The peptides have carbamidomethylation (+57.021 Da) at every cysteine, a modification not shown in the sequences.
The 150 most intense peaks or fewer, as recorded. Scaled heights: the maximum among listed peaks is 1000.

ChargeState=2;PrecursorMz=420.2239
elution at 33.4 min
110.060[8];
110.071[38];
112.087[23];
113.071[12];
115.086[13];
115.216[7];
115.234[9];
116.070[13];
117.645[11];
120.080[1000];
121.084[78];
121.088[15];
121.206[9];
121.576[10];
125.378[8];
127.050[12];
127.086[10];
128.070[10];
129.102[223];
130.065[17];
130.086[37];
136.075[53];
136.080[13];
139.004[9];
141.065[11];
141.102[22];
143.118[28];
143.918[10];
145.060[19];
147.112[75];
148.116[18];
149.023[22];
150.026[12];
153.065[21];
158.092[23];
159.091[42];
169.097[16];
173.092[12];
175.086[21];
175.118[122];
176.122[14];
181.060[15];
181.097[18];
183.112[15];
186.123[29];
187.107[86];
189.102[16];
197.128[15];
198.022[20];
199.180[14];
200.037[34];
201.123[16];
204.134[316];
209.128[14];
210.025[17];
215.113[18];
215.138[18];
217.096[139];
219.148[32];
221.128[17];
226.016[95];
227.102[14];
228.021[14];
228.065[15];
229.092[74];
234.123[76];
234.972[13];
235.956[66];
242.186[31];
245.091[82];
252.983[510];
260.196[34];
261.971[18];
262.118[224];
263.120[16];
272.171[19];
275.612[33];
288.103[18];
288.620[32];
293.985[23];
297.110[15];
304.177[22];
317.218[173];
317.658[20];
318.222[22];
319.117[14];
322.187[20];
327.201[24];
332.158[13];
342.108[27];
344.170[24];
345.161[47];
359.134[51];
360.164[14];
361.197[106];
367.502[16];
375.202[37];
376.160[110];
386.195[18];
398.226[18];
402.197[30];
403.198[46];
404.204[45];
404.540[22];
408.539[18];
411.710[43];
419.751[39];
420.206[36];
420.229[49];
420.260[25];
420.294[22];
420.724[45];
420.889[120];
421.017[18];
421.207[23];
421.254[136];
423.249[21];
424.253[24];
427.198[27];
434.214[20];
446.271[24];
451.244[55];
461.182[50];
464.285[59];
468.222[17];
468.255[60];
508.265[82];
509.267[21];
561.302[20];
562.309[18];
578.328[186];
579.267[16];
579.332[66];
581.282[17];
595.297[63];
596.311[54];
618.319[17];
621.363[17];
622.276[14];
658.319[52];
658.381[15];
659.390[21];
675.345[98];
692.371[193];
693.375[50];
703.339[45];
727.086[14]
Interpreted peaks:
m/z 147.112: y1
m/z 204.134: y2
m/z 464.285: y4
m/z 578.328: y5
m/z 692.371: y6
m/z 262.118: b2
m/z 376.160: b3
m/z 129.102: y1-18
m/z 130.086: y1-17
m/z 186.123: y2-18
m/z 187.107: y2-17
m/z 446.271: y4-18
m/z 561.302: y5-17
m/z 675.345: y6-17
m/z 245.091: b2-17
m/z 359.134: b3-17
m/z 234.123: a2
m/z 411.710: precursor-17^2
m/z 229.092: internal NN
m/z 375.202: internal NLF
m/z 120.080: Imm-F
m/z 121.084: Imm-F M+1
m/z 148.116: y1 M+1
m/z 263.120: b2 M+1
m/z 579.332: y5 M+1
m/z 693.375: y6 M+1
Likeliest peptide: FNNLFGK
Confidence: 0.95
Modifications: none | Molecular formula: C40H58N10O10 | Calculated mass: 838.4337 Da | Matched intensity: 45% | Cleavages seen: 5 of 6 | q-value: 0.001 | Protein match: Adhesion G protein-coupled receptor F5 (ADGRF5, Q8IZF2) | Protein positions: 1313-1319

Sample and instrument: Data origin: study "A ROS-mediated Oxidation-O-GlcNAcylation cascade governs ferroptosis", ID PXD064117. The origin of the sample is Homo sapiens. Conditions of this sample: material: immunoprecipitated FOXK2 protein; extract: FOXK2 immunoprecipitation, S-Trap digest. The protease here was trypsin. The instrument was Orbitrap Fusion Lumos, and the fragmentation method was HCD.